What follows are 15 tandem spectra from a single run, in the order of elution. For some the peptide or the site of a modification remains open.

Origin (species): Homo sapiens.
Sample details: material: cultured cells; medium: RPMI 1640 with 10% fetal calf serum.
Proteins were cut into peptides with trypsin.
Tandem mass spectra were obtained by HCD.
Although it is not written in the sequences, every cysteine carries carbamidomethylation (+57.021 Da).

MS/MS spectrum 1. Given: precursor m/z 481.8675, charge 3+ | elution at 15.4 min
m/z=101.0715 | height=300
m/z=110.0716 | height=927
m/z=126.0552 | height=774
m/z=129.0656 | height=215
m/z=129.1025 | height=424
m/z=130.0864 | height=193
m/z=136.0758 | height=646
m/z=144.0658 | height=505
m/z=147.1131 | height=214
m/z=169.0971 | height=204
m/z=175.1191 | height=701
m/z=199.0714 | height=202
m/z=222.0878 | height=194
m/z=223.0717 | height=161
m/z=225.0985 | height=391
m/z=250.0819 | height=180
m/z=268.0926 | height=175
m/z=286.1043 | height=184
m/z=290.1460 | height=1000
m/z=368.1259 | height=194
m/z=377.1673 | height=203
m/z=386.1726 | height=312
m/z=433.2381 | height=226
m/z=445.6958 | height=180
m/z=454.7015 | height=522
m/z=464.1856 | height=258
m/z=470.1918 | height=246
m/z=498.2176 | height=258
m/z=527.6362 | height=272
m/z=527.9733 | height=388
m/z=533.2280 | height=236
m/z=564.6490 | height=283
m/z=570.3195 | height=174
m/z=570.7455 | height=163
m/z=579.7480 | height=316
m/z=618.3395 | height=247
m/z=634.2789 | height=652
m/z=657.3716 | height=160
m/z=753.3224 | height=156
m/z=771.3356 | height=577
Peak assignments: {"y1 +R": 175.1191, "y2 +D": 290.1460, "y4 +QD": 533.2280, "y5 +T": 634.2789, "y6 +H": 771.3356, "y6^2": 386.1726, "y7^2 +H": 454.7015, "y8^2 +S": 498.2176, "y9^2 +Y": 579.7480, "b2 +[Acetyl]-EN": 286.1043, "y6-H2O": 753.3224, "y6-H2O^2": 377.1673, "y7-H2O^2": 445.6958, "y9-H2O^2": 570.7455, "b2-H2O": 268.0926, "a1": 144.0658, "internal SH": 225.0985, "Imm-Q": 101.0715, "Imm-H": 110.0716, "Imm-Y": 136.0758}
Peptide matches:
1. [Acetyl]-ENYSHHTQDDR, probability 99%

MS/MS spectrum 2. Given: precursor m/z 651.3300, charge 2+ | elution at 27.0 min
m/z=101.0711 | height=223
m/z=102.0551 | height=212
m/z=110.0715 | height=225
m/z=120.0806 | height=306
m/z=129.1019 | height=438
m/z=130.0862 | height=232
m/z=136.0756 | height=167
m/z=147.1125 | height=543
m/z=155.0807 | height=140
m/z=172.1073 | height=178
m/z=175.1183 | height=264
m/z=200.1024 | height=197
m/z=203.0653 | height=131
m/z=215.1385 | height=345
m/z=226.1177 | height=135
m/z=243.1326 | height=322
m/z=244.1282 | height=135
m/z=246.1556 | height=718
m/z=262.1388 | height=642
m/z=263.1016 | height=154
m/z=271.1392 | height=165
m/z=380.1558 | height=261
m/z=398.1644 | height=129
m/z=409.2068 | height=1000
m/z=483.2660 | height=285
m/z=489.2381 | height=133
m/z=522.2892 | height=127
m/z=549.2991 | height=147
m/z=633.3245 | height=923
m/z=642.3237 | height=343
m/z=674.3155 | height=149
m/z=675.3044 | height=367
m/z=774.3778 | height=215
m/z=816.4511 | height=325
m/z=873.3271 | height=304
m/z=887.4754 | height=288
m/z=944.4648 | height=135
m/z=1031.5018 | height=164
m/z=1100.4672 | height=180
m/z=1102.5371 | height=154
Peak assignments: {"y1 +R": 175.1183, "y2 +A": 246.1556, "y4 +EN": 489.2381, "y6 +GQ[Deamidated]": 675.3044, "y7 +V": 774.3778, "y8 +L": 887.4754, "y9 +G": 944.4648, "y10 +S": 1031.5018, "y11 +A": 1102.5371, "b2 +QA": 200.1024, "b3 +A": 271.1392, "b5-NH3": 398.1644, "a1": 101.0711, "a2": 172.1073, "p-H2O^2": 642.3237, "Imm-E": 102.0551}
Peptide matches:
1. QAASGLVGQ[Deamidated]ENAR, probability 45%
2. QAASGLVGQEN[Deamidated]AR, probability 40%
Localization is not certain.

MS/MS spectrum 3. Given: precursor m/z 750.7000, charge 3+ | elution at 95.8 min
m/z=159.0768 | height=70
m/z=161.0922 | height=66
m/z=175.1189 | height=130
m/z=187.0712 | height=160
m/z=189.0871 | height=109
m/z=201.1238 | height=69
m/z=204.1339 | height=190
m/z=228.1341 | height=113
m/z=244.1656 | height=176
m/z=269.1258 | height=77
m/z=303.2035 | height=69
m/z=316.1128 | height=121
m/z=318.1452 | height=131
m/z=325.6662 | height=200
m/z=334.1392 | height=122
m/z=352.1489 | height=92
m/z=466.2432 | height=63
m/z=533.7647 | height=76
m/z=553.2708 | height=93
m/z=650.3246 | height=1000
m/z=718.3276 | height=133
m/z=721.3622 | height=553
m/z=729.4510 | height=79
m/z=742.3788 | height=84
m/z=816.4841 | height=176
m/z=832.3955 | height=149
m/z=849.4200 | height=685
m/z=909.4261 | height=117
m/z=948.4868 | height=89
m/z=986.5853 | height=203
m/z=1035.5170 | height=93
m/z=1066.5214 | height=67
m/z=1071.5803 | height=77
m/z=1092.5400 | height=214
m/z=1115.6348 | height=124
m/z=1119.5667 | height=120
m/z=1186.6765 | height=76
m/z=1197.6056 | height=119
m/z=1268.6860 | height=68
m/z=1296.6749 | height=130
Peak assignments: {"y1 +R": 175.1189, "y4 +YGA": 466.2432, "y5 +S": 553.2708, "y6 +P": 650.3246, "y6^2": 325.6662, "y7 +A": 721.3622, "y8 +Q": 849.4200, "y9 +V": 948.4868, "y10 +S": 1035.5170, "y11 +G": 1092.5400, "b2 +ST": 189.0871, "y8-NH3": 832.3955, "b3-H2O": 318.1452, "a2": 161.0922, "internal SL": 201.1238, "internal VQ": 228.1341}
Peptide matches:
1. STFSTNYRSLGSVQAPSYGAR selected as M+1, probability 50%
2. STFSTN[Deamidated]YRSLGSVQAPSYGAR, probability 40%
Deamidation and a 13C precursor both add about 1 Da.

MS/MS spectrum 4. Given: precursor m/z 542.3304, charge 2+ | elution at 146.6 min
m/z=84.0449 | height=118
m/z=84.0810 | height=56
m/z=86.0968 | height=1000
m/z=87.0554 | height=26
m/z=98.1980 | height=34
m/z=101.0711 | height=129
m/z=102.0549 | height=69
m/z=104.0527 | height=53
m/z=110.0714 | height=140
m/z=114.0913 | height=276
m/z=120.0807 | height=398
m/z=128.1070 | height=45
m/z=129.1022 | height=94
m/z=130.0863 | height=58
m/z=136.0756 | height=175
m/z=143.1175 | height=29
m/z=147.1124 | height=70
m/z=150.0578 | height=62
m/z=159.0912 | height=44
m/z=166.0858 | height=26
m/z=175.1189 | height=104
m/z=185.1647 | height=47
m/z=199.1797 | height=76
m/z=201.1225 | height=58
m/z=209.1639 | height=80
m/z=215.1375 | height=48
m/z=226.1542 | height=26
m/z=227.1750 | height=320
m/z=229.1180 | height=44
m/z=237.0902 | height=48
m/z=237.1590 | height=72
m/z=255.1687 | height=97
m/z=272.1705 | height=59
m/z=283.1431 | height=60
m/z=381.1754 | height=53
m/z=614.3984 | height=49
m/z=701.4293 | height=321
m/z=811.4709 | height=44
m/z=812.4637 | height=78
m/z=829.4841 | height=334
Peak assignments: {"y1 +R": 175.1189, "y6": 614.3984, "y7 +S": 701.4293, "y8 +Q": 829.4841, "b2 +[Acetyl]-VL": 255.1687, "y8-H2O": 811.4709, "y8-NH3": 812.4637, "b2-H2O": 237.1590, "a1": 114.0913, "a2": 227.1750, "Imm-Q-NH3": 84.0449, "Imm-L/I": 86.0968, "Imm-Q": 101.0711}
Peptide matches:
1. [Acetyl]-VLQSALAAIR, probability 90%

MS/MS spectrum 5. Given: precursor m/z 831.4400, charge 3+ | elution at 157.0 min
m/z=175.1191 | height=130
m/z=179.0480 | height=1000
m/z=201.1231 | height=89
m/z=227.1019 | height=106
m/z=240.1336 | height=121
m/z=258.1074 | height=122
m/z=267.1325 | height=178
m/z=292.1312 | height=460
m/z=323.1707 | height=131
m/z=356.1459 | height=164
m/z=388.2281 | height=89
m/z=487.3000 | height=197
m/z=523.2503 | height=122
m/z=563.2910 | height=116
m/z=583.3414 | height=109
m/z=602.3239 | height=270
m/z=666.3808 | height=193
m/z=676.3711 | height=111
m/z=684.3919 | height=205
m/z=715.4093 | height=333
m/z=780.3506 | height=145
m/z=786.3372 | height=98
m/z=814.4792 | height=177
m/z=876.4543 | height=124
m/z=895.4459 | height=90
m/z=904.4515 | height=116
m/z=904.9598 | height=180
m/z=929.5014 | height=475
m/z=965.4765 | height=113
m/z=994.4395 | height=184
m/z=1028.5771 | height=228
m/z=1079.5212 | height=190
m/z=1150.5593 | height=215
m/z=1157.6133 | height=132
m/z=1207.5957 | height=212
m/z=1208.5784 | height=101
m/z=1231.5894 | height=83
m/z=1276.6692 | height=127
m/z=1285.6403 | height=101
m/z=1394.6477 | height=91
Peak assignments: {"y1 +R": 175.1191, "y3 +NV": 388.2281, "y4 +V": 487.3000, "y5 +D": 602.3239, "y6 +L": 715.4093, "y7 +V": 814.4792, "y8 +D": 929.5014, "y9 +V": 1028.5771, "y10 +E": 1157.6133, "y16^2": 904.4515, "b6": 583.3414, "b7 +T": 684.3919, "y16-H2O^2": 895.4459, "b7-H2O": 666.3808, "internal PPQ": 323.1707, "internal PPQAE": 523.2503, "y16^2 iso1": 904.9598}
Peptide matches:
1. TPSLALTPPQAEQEVDVLDVNVR selected as M+1, probability 90%

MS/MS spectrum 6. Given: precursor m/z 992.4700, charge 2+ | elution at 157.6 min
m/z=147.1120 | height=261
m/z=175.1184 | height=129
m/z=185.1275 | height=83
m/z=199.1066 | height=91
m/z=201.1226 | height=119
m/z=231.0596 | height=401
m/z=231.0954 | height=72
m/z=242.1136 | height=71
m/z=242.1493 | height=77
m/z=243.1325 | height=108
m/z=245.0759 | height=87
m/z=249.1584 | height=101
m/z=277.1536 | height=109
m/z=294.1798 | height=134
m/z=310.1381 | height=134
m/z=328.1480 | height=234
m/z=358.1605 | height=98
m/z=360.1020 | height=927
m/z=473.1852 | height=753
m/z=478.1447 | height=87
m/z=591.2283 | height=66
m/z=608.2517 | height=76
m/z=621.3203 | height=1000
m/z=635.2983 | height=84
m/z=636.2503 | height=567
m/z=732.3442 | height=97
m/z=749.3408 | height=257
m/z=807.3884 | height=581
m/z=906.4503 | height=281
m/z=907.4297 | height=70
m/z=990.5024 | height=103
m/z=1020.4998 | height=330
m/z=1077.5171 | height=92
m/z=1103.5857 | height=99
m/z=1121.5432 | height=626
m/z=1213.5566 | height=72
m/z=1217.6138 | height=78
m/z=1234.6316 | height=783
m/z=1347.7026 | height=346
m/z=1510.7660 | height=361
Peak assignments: {"y1 +K": 147.1120, "y2 +F": 294.1798, "y5 +PTE": 621.3203, "y7 +GE": 807.3884, "y8 +V": 906.4503, "y9 +N": 1020.4998, "y10 +T": 1121.5432, "y11 +L": 1234.6316, "y12 +I": 1347.7026, "y13 +Y": 1510.7660, "b2 +DD": 231.0596, "b3 +E": 360.1020, "b4 +L": 473.1852, "b5 +Y": 636.2503, "b6 +I": 749.3408, "b9 +LTN": 1077.5171, "y2-NH3": 277.1536, "y6-H2O": 732.3442, "y11-NH3": 1217.6138, "a5": 608.2517, "internal PT": 199.1066, "internal TE": 231.0954, "internal EL": 243.1325, "internal DE": 245.0759, "internal EPT-H2O": 310.1381, "internal EPT": 328.1480, "internal DEL": 358.1605}
Peptide matches:
1. DDELYILTNVGEPTEFK selected as M+1, probability 90%

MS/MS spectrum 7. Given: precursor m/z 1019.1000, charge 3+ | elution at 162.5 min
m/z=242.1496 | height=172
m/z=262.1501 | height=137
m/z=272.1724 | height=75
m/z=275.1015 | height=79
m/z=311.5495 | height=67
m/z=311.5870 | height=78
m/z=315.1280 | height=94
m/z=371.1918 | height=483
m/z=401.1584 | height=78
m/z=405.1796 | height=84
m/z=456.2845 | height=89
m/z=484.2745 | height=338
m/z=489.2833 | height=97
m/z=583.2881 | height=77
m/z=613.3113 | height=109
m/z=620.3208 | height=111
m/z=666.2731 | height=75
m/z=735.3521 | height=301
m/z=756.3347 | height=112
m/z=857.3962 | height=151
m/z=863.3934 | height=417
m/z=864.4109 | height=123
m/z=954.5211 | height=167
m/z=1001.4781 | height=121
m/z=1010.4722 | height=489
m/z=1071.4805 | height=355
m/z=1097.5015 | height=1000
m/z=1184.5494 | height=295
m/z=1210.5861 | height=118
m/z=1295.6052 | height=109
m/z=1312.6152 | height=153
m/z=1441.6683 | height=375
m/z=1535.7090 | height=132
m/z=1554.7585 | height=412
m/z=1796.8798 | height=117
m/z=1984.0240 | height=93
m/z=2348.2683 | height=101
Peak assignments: {"y2 +SR": 262.1501, "y4 +NL": 489.2833, "y5 +M": 620.3208, "y6 +D": 735.3521, "y7 +Q": 863.3934, "y8 +F": 1010.4722, "y9 +S": 1097.5015, "y10 +L": 1210.5861, "b3 +GQE": 315.1280, "y14-H2O^2": 857.3962}
Peptide matches:
1. GQEAGGFFEDASQYDENLSFQDMNLSR, probability 90%

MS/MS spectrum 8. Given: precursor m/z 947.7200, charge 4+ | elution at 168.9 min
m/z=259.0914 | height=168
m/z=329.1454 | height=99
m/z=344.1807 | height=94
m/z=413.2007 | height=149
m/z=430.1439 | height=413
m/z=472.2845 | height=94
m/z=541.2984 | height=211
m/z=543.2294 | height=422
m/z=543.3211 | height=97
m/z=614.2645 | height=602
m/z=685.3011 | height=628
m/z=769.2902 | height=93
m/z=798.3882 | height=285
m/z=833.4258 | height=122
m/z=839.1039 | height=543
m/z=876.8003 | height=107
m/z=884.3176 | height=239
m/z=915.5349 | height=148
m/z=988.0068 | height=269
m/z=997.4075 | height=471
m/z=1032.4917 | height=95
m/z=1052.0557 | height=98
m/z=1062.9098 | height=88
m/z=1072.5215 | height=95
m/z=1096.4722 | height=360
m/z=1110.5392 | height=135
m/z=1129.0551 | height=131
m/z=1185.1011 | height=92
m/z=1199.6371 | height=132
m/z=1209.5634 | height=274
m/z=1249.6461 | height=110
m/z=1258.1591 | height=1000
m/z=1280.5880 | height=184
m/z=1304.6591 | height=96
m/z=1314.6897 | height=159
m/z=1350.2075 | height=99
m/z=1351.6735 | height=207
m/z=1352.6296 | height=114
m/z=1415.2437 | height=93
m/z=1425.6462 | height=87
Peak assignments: {"y7": 915.5349, "y9^2 +AV": 543.3211, "y17^2": 988.0068, "y18^2 +K": 1052.0557, "y22^2": 1258.1591, "y22^3": 839.1039, "y23^2 +L": 1314.6897, "y23^3": 876.8003, "y24^2 +A": 1350.2075, "y29^3": 1110.5392, "b3 +TLE": 344.1807, "y22-NH3^2": 1249.6461, "internal QEA": 329.1454, "internal PSLD": 413.2007, "internal PSLDK": 541.2984}
Peptide matches:
1. TLENDEEQEALPSLDKPGWYSQGNAVHLYELLK selected as M+1, probability 90%

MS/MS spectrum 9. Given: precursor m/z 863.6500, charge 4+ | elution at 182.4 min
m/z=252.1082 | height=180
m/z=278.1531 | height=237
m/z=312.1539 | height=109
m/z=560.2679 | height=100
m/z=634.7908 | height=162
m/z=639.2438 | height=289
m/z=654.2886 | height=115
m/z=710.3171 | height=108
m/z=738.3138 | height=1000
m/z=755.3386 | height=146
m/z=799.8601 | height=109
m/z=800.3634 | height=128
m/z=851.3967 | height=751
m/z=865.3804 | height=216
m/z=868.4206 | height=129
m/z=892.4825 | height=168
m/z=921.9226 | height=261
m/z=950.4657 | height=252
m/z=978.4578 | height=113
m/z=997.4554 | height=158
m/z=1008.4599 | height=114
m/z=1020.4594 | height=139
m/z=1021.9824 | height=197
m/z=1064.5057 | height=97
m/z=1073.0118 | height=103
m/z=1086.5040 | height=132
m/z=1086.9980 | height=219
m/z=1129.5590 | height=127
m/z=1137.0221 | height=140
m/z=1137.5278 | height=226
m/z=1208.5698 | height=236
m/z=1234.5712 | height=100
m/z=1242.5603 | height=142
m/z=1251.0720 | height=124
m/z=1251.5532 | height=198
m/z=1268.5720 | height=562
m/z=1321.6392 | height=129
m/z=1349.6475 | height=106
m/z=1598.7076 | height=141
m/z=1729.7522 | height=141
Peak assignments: {"y2 +MK": 278.1531, "y5 +FND": 654.2886, "y6 +T": 755.3386, "y7 +L": 868.4206, "y8 +E": 997.4554, "y13": 1598.7076, "y13^2": 799.8601, "y14 +M": 1729.7522, "y14^2": 865.3804, "y15^2 +L": 921.9226, "y16^2 +I": 978.4578, "y17^2 +S": 1021.9824, "y18^2 +E": 1086.5040, "y19^2 +T": 1137.0221, "y21^2 +NN[Deamidated]": 1251.5532, "b2 +NH": 252.1082, "b7": 639.2438, "b8 +V": 738.3138, "b9 +I": 851.3967, "b10 +V": 950.4657, "b11 +N": 1064.5057, "b28^3": 1020.4594, "y21-H2O^2": 1242.5603, "a8": 710.3171, "y13^2 iso1": 800.3634, "y18^2 iso1": 1086.9980, "y19^2 iso1": 1137.5278}
Peptide matches:
1. NHSEGGGVIVNN[Deamidated]TESILMSYDHVELTFNDMK, probability 80%
2. NHSEGGGVIVNNTESILMSYDHVELTFNDMK selected as M+1, probability 10%
3. NHSEGGGVIVN[Deamidated]NTESILMSYDHVELTFNDMK, probability 5%

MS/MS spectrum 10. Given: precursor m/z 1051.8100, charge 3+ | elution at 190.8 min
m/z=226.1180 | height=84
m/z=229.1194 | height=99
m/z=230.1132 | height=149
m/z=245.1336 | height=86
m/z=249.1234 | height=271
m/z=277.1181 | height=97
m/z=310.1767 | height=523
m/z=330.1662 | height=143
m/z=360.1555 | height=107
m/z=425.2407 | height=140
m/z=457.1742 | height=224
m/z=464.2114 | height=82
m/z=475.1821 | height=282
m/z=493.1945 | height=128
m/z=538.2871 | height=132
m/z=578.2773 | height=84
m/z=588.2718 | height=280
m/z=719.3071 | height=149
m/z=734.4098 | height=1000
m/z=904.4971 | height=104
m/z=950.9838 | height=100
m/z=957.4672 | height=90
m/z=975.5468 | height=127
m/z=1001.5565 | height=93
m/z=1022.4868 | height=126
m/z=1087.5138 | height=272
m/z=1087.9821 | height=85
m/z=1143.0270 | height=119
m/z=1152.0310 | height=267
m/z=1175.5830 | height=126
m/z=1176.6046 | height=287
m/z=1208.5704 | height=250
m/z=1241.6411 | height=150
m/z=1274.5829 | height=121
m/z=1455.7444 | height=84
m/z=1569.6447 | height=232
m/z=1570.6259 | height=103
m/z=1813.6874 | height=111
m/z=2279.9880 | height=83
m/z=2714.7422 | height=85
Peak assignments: {"y2 +YK": 310.1767, "y4 +LD": 538.2871, "y6 +PV": 734.4098, "y9 +AGI": 975.5468, "y11 +HE": 1241.6411, "y13 +DV": 1455.7444, "y17^2": 957.4672, "y19^2 +ME": 1087.5138, "y20^2 +E": 1152.0310, "y21^2 +I": 1208.5704, "b2 +EF": 277.1181, "b4 +TD": 493.1945, "y20-H2O^2": 1143.0270, "b3-H2O": 360.1555, "b4-H2O": 475.1821, "b5-H2O": 588.2718, "b6-H2O": 719.3071, "a2": 249.1234, "internal DL": 229.1194, "internal QT": 230.1132, "internal LM": 245.1336, "internal TDL": 330.1662, "internal PVLD": 425.2407}
Peptide matches:
1. EFTDLMIEMEDQTNDVHEAGIPVLDYK selected as M+1, probability 85%

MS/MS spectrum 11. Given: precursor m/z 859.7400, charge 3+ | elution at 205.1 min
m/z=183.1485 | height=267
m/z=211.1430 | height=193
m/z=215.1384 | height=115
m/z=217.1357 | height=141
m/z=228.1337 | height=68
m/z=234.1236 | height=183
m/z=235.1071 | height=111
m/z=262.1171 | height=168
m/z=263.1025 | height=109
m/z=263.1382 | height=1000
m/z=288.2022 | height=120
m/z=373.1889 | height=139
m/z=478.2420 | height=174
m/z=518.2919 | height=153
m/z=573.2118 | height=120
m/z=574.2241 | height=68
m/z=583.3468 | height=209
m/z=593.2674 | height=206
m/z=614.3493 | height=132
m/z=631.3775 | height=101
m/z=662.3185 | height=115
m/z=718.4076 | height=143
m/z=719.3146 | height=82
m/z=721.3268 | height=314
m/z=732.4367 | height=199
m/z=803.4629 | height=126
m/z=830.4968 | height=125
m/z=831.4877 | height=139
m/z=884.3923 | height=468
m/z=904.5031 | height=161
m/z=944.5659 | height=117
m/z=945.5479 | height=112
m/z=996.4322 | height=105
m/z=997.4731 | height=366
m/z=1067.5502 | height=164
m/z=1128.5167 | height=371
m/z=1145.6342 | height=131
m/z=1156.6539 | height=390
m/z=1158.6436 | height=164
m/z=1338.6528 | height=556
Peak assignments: {"y4": 478.2420, "y5 +D": 593.2674, "y6 +Q": 721.3268, "y7 +Y": 884.3923, "y8 +L": 997.4731, "y9 +M": 1128.5167, "y11 +PI": 1338.6528, "b2 +NF": 262.1171, "b6": 662.3185, "b9 +GYN": 996.4322, "a2": 234.1236}
Peptide matches:
1. NFADTLGYNIEPIMLYQDMTAR selected as M+1, probability 55%
2. NFADTLGYN[Deamidated]IEPIMLYQDMTAR, probability 30%

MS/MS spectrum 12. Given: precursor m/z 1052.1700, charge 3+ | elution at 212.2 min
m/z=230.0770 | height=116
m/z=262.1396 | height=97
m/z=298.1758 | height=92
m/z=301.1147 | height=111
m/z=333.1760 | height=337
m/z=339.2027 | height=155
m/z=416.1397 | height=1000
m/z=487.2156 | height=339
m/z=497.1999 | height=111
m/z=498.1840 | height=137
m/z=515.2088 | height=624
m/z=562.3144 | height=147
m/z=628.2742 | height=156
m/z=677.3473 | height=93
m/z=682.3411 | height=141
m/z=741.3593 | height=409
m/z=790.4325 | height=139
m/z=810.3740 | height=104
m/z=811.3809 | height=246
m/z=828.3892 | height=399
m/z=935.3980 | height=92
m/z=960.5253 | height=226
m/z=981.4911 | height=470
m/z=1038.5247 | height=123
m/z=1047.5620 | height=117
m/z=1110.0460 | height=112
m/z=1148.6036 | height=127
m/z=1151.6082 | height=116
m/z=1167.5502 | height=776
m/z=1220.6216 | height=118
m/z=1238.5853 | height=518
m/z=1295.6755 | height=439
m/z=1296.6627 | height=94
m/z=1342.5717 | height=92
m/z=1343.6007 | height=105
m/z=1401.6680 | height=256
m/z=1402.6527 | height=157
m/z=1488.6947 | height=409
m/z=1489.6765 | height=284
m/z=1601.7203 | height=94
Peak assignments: {"y2 +DK": 262.1396, "y3 +A": 333.1760, "y6 +SYV": 682.3411, "y7 +E": 811.3809, "y9 +GL": 981.4911, "y11 +GE": 1167.5502, "y12 +A": 1238.5853, "y13 +Y": 1401.6680, "y14 +S": 1488.6947, "b3 +DAN": 301.1147, "b4 +D": 416.1397, "b5 +V": 515.2088, "b5-H2O": 497.1999, "b5-NH3": 498.1840, "a5": 487.2156, "internal ND": 230.0770, "internal ISP": 298.1758, "internal PIQ": 339.2027, "internal PIQCE": 628.2742, "internal PIQCEI": 741.3593}
Peptide matches:
1. DANDVPIQCEISPLISYAGEGLESYVADK selected as M+1, probability 90%

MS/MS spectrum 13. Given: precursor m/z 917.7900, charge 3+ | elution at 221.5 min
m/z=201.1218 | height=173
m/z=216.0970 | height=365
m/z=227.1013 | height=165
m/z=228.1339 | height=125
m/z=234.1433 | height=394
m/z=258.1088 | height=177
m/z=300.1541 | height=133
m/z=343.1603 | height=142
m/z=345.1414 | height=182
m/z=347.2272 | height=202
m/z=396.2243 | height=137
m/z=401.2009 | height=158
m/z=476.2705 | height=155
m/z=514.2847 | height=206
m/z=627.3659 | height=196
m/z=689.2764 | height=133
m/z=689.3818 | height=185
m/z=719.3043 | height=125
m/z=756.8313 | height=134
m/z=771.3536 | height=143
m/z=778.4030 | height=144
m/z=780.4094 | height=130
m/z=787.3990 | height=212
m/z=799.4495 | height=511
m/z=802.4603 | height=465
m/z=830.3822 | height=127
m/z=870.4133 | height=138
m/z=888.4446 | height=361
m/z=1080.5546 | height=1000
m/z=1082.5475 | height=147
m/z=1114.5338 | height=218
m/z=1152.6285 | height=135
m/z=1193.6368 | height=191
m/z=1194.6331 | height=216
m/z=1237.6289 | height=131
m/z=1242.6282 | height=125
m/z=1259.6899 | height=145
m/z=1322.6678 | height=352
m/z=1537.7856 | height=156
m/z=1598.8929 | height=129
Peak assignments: {"y2 +SK": 234.1433, "y3 +L": 347.2272, "y4 +E": 476.2705, "y6 +NV": 689.3818, "y7 +L": 802.4603, "y9 +YD": 1080.5546, "y10 +L": 1193.6368, "y11 +E": 1322.6678, "y13 +SQ": 1537.7856, "b4": 401.2009, "b5 +L": 514.2847, "b6 +L": 627.3659, "b7 +C": 787.3990, "b8 +T": 888.4446, "b10 +PE": 1114.5338, "internal LS": 201.1218, "internal SQ": 216.0970, "internal PE": 227.1013, "internal LN": 228.1339, "internal QE": 258.1088, "internal DLN": 343.1603, "internal SQE": 345.1414, "y10 iso1": 1194.6331}
Peptide matches:
1. ALTDLLCTPEVSQELYDLNVELSK selected as M+1, probability 70%
2. ALTDLLCTPEVSQ[Deamidated]ELYDLNVELSK, probability 20%
Deamidation and a 13C precursor both add about 1 Da.

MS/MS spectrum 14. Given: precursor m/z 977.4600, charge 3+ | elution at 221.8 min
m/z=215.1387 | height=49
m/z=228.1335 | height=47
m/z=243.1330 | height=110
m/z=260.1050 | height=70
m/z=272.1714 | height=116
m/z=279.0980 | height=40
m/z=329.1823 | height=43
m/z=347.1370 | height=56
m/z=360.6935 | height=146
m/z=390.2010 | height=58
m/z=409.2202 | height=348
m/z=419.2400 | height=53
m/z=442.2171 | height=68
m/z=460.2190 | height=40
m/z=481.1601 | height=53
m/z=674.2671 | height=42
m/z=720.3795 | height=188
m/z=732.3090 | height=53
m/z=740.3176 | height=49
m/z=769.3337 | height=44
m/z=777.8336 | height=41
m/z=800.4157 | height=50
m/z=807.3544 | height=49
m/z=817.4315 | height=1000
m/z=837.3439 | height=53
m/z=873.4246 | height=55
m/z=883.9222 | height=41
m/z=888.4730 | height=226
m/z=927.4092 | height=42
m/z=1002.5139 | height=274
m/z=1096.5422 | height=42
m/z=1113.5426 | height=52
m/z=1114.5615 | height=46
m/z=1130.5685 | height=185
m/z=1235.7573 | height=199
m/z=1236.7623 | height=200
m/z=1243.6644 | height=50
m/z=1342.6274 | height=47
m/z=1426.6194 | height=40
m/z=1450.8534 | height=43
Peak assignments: {"y2 +PR": 272.1714, "y3 +F": 419.2400, "y6 +PGF": 720.3795, "y6^2": 360.6935, "y7 +P": 817.4315, "y7^2": 409.2202, "y8 +A": 888.4730, "y9 +N": 1002.5139, "y10 +Q": 1130.5685, "y11 +L": 1243.6644, "b2 +MQ": 260.1050, "b3 +S": 347.1370, "b4 +L": 460.2190, "b7 +VQW": 873.4246, "y10-NH3": 1113.5426, "internal VQ": 228.1335, "internal YD": 279.0980, "internal QSL": 329.1823}
Peptide matches:
1. MQSLVQWGLDSYDYLQNAPPGFFPR selected as M+1, probability 80%
2. MQSLVQ[Deamidated]WGLDSYDYLQNAPPGFFPR, probability 10%
Deamidation and a 13C precursor both add about 1 Da.

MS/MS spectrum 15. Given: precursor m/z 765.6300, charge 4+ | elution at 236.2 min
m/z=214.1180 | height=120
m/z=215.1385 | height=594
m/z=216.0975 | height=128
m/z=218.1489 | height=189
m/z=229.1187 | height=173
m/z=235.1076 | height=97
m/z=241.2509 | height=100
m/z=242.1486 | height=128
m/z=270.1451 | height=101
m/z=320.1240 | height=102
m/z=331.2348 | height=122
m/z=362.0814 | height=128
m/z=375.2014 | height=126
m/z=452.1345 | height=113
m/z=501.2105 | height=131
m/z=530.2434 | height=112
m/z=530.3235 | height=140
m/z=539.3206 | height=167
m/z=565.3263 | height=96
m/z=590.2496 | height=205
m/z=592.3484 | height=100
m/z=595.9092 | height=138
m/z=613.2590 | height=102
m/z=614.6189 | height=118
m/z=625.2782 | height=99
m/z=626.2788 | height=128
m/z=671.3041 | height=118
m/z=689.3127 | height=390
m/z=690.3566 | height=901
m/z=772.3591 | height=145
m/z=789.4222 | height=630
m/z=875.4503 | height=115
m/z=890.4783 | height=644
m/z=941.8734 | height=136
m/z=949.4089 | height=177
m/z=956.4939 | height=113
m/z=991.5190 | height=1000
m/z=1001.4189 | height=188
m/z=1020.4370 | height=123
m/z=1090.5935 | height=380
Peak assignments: {"y2 +AK": 218.1489, "y3 +L": 331.2348, "y5 +QA": 530.3235, "y6 +C": 690.3566, "y7 +V": 789.4222, "y8 +T": 890.4783, "y9 +T": 991.5190, "y10 +V": 1090.5935, "b2 +TL": 215.1385, "b5 +MED": 590.2496, "b6 +V": 689.3127, "b6-H2O": 671.3041, "b9-H2O": 1001.4189, "internal NV": 214.1180, "internal SQ": 216.0975, "internal VE": 229.1187, "internal SF": 235.1076, "internal FLN": 375.2014}
Peptide matches:
1. TLMEDVENSFFLNVNSQVTTVCQALAK selected as M+1, probability 85%